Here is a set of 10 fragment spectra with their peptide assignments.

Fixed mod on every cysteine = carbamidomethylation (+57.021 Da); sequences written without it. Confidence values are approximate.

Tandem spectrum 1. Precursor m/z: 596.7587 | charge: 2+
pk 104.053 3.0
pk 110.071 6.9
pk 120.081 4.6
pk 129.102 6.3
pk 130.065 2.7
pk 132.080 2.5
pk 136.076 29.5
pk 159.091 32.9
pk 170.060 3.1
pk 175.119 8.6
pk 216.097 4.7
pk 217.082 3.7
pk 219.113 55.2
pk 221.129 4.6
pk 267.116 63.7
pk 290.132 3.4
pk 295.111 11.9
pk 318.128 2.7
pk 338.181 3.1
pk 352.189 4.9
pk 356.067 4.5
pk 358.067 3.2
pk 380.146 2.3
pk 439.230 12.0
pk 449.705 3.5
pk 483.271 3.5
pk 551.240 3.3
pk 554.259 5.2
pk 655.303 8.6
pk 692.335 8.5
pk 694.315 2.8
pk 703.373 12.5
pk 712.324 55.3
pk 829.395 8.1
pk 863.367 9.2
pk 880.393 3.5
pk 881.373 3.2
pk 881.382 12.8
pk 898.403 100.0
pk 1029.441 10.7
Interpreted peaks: M immonium = 104.053 | Y immonium = 136.076 | W immonium = 159.091 | y1 = 175.119 | internal TD = 217.082 | a2 = 267.116 | internal MW-28 = 290.132 | b2 = 295.111 | internal MW = 318.128 | y2 = 338.181 | internal DTY = 380.146 | y3 = 439.230 | y7^2 = 449.705 | y4 = 554.259 | y5 = 655.303 | y6-18 = 694.315 | y6 = 712.324 | y7-18 = 880.393 | y7-17 = 881.382 | y7 = 898.403 | y8 = 1029.441
Peptide: YMWGTDTYR
Probability: 0.99
Bond coverage: 8 of 8

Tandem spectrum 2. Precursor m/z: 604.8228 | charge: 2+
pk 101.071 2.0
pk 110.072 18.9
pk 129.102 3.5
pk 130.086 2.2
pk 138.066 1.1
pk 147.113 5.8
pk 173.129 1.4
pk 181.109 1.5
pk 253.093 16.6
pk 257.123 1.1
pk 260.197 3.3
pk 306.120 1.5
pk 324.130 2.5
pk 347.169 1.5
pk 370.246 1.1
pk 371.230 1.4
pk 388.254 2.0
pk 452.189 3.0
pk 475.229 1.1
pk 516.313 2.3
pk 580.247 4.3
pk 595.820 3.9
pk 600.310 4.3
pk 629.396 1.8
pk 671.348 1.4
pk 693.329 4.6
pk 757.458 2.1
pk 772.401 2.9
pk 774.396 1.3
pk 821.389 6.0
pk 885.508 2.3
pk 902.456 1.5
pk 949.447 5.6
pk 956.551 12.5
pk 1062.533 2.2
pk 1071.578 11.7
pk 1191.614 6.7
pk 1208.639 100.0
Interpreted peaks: Q immonium = 101.071 | H immonium = 110.072 | y1-18 = 129.102 | y1-17 = 130.086 | y1 = 147.113 | b2 = 253.093 | internal QQ = 257.123 | y2 = 260.197 | b3-18 = 306.120 | b3 = 324.130 | b6^2 = 347.169 | y3-18 = 370.246 | y3-17 = 371.230 | y3 = 388.254 | b4 = 452.189 | b8^2 = 475.229 | y4 = 516.313 | b5 = 580.247 | parent-18^2 = 595.820 | y5 = 629.396 | b6 = 693.329 | y6 = 757.458 | b7 = 821.389 | y7 = 885.508 | b8 = 949.447 | y8 = 956.551 | b9 = 1062.533 | y9 = 1071.578 | parent = 1208.639
Peptide: HDAQQLQQLK
Probability: 0.99
Bond coverage: 9 of 9

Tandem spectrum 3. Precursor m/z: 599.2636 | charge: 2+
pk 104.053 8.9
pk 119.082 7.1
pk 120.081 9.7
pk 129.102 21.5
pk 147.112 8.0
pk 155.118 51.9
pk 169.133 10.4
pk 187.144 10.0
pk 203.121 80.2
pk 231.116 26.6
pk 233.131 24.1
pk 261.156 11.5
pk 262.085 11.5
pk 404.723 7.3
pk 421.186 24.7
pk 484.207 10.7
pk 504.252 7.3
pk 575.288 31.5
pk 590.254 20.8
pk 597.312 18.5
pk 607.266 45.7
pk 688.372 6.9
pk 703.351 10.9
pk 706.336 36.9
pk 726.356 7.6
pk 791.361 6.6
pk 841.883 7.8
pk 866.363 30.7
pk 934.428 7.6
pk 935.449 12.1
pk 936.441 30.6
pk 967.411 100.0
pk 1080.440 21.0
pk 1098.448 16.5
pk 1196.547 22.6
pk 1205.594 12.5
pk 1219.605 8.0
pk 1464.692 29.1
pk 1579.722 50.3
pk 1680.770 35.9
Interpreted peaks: M immonium = 104.053 | y1-18 = 129.102 | y1 = 147.112 | a2 = 203.121 | b2 = 231.116 | y2 = 261.156 | internal TC = 262.085 | y3 = 421.186 | y7^2 = 484.207 | parent-18^2 = 590.254 | y4 = 607.266 | y5 = 706.336 | y6 = 866.363 | y7 = 967.411 | y8-18 = 1080.440 | y8 = 1098.448
Peptide: VMTCVWCNK
Probability: 0.99
Bond coverage: 8 of 8

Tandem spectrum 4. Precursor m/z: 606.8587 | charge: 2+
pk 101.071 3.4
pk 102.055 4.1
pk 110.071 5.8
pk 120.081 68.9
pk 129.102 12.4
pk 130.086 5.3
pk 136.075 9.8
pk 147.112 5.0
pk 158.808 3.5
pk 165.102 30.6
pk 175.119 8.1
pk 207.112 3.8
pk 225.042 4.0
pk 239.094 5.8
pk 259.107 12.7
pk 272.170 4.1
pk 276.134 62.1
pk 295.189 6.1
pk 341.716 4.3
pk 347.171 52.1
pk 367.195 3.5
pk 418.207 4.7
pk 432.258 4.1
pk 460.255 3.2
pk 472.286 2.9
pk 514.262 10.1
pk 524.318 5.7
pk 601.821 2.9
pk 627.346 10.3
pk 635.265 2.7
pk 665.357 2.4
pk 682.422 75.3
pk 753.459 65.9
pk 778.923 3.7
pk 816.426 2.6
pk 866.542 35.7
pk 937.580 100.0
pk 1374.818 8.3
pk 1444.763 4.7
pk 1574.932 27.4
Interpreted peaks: Q immonium = 101.071 | F immonium = 120.081 | y1 = 175.119 | b2-17 = 259.107 | y2 = 272.170 | b2 = 276.134 | y6^2 = 341.716 | b3 = 347.171 | a4 = 432.258 | b4 = 460.255 | y4 = 472.286 | b5-17 = 514.262 | y10-18^2 = 524.318 | y6 = 682.422 | y7 = 753.459 | y8 = 866.542 | y9 = 937.580
Peptide: FQAIAPLTVPR
Probability: 0.99
Bond coverage: 7 of 10

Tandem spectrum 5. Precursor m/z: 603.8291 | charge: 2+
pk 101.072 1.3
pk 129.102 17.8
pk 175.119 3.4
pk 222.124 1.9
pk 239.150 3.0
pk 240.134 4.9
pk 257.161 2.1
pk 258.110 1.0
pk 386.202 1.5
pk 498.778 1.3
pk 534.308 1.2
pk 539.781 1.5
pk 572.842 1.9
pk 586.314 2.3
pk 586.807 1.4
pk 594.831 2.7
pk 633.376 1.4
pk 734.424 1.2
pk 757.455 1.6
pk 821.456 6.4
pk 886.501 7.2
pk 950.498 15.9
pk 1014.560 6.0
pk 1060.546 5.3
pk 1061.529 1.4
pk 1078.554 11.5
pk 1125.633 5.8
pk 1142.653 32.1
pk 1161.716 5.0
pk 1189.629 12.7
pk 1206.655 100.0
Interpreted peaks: Q immonium = 101.072 | y1 = 175.119 | b2-18 = 239.150 | b2-17 = 240.134 | b2 = 257.161 | b3 = 386.202 | y4 = 534.308 | y9^2 = 539.781 | y5 = 633.376 | y6 = 734.424 | y7-64 = 757.455 | y7 = 821.456 | y8-64 = 886.501 | y8 = 950.498 | y9-64 = 1014.560 | y9-18 = 1060.546 | y9-17 = 1061.529 | y9 = 1078.554 | parent = 1206.655
Peptide: KQESTVM(ox)VLR
Probability: 0.99
Bond coverage: 7 of 9

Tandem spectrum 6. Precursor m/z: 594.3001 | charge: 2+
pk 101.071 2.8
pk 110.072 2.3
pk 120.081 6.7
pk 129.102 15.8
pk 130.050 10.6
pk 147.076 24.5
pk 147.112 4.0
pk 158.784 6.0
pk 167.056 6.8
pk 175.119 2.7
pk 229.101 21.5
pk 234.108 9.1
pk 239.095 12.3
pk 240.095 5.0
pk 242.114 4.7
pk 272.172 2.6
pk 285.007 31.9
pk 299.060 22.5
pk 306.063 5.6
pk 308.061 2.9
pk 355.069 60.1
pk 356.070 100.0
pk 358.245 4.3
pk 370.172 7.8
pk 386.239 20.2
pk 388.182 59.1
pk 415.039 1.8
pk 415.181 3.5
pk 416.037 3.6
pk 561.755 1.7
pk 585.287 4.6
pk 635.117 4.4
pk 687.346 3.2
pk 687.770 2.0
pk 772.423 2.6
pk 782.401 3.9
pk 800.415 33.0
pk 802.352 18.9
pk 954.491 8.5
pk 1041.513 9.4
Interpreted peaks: Q immonium = 101.071 | y1-17 = 130.050 | y1 = 147.076 | y2 = 234.108 | internal PGS = 242.114 | a4 = 358.245 | y4-18 = 370.172 | b4 = 386.239 | y4 = 388.182 | internal PTSE = 415.181 | parent-18^2 = 585.287 | a8 = 772.423 | b8-18 = 782.401 | b8 = 800.415 | y8 = 802.352 | b10 = 954.491 | b11 = 1041.513
Peptide: KSGIPTSEPGSQ
Probability: 0.90
Bond coverage: 4 of 11

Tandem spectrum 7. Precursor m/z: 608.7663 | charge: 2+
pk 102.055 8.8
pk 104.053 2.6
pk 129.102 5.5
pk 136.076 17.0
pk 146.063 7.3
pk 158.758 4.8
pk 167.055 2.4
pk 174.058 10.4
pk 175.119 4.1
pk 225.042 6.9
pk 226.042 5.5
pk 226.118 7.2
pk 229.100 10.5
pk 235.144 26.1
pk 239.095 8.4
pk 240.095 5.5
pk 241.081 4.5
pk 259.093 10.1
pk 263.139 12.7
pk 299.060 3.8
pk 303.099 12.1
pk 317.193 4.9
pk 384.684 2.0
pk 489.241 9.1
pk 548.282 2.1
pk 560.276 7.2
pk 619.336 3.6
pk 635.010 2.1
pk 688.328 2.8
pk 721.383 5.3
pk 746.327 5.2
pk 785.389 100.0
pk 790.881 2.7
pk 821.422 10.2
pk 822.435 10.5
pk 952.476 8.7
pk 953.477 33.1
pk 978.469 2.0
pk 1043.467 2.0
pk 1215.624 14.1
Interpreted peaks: E immonium = 102.055 | M immonium = 104.053 | a1 = 146.063 | b1 = 174.058 | y1 = 175.119 | internal PQ = 226.118 | internal EE-18 = 241.081 | internal EE = 259.093 | b2 = 303.099 | y3 = 317.193 | y8-17^2 = 384.684 | y5 = 489.241 | y6 = 560.276 | y7 = 688.328 | y8 = 785.389 | y10 = 1043.467
Peptide: (ac)-MEEPQAGDAAR
Probability: 0.99
Bond coverage: 8 of 10

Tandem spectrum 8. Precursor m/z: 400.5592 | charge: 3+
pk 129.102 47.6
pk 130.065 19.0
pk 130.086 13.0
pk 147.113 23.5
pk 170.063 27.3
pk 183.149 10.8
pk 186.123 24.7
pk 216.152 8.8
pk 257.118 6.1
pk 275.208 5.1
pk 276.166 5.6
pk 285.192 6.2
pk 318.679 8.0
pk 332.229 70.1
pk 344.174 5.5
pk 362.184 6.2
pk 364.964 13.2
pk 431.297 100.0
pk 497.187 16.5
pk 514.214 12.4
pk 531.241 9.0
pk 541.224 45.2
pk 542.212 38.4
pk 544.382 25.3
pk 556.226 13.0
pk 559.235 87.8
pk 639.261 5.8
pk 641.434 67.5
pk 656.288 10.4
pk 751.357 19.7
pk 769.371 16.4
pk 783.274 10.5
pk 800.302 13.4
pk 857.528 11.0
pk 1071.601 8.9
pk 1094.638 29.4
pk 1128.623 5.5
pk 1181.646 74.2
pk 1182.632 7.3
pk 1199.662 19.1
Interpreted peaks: y1-18 = 129.102 | y1-17 = 130.086 | y1 = 147.113 | y2-18 = 186.123 | y4^2 = 216.152 | internal VKG = 285.192 | y3 = 332.229 | y4 = 431.297 | b7-18 = 751.357 | b7 = 769.371 | parent = 1199.662
Peptide: VQTPEVDVKGK
Probability: 0.90
Bond coverage: 3 of 10

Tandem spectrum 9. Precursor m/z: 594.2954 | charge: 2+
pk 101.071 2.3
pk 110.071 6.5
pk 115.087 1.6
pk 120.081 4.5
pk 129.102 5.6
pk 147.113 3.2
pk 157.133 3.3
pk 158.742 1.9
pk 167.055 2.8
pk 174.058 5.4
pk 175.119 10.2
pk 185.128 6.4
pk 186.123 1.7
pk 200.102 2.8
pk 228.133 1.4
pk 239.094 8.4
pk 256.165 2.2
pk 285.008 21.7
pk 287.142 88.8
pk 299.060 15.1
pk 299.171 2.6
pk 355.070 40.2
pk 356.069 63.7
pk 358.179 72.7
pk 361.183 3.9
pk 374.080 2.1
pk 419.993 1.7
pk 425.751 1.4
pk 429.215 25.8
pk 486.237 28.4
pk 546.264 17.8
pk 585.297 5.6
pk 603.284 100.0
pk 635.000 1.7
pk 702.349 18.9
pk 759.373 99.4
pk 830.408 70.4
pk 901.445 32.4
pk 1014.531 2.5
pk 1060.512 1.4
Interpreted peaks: Q immonium = 101.071 | internal LA-28 = 157.133 | b1 = 174.058 | y1 = 175.119 | internal LA = 185.128 | internal AAG = 200.102 | internal AGV = 228.133 | internal LAA = 256.165 | b2 = 287.142 | internal AAGV = 299.171 | b3 = 358.179 | y3 = 361.183 | b4 = 429.215 | b5 = 486.237 | y5 = 546.264 | y6 = 603.284 | y7 = 702.349 | y8 = 759.373 | y9 = 830.408 | y10 = 901.445 | y11 = 1014.531
Peptide: (ac)-MLAAGVGGQGER
Probability: 0.99
Bond coverage: 9 of 11

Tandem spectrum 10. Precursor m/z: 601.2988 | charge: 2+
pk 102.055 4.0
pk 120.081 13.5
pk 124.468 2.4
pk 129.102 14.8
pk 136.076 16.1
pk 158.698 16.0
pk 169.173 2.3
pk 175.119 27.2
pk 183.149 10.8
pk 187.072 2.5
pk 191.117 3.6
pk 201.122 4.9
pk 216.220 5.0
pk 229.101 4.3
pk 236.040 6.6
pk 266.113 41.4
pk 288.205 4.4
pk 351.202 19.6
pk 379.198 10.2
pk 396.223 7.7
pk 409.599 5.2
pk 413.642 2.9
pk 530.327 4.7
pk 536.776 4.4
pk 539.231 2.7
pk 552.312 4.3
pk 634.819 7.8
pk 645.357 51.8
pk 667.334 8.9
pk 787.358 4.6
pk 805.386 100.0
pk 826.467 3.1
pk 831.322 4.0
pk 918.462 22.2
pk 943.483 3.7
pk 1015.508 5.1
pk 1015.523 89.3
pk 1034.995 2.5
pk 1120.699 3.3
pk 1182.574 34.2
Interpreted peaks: a1 = 102.055 | y1 = 175.119 | b2 = 187.072 | b3-18 = 266.113 | y2 = 288.205 | b4-18 = 379.198 | y4 = 530.327 | y9^2 = 536.776 | b5-18 = 539.231 | y5 = 645.357 | y6 = 805.386 | y7 = 918.462 | y8 = 1015.523
Peptide: EGPLCDELIR
Probability: 0.99
Bond coverage: 8 of 9

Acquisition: The sample comes from Homo sapiens. Sample details: strain: HCT116; material: cells; treatment: DSP crosslinking; extract: immunoprecipitation, on-bead tryptic digest. The protease here was trypsin. Instrument | Q Exactive Plus. Fragments with a clear isotope pattern were recalculated as singly charged ions.